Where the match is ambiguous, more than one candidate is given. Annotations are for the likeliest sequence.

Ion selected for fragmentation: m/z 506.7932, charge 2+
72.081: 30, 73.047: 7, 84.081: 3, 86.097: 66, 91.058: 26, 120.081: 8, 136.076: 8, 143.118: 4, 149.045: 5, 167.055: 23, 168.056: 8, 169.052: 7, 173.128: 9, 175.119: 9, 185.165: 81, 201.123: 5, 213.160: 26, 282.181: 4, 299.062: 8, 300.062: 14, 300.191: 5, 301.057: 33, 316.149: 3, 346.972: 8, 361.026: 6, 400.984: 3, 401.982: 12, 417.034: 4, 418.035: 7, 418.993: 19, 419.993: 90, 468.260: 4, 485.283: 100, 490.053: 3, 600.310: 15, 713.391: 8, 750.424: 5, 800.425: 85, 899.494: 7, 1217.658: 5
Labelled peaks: 175.119 [y1 +R], 485.283 [y4 +PNV], 600.310 [y5 +D], 713.391 [y6 +L], 800.425 [y7 +S], 899.494 [y8 +V], 213.160 [b2 +LV], 300.191 [b3 +S], 468.260 [y4-NH3], 282.181 [b3-H2O], 185.165 [a2], 173.128 [internal SL-CO], 201.123 [internal SL], 316.149 [internal SLD], 72.081 [Imm-V], 86.097 [Imm-L/I]
Likeliest peptide: LVSLDPNVR
Assignment confidence: 0.99
Calculated monoisotopic mass: 1011.5713 Da | Precursor mass error: +0.5 ppm | Bond coverage: 6 of 8

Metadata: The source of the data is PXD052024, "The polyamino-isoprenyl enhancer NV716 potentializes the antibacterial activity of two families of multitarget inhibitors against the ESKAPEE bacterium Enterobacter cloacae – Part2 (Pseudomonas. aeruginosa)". The sample was obtained from Pseudomonas aeruginosa BWHPSA046. The proteins underwent trypsin digestion. The instrument was Q Exactive Plus. Where isotope peaks gave a fragment's charge, it was converted to its singly charged m/z.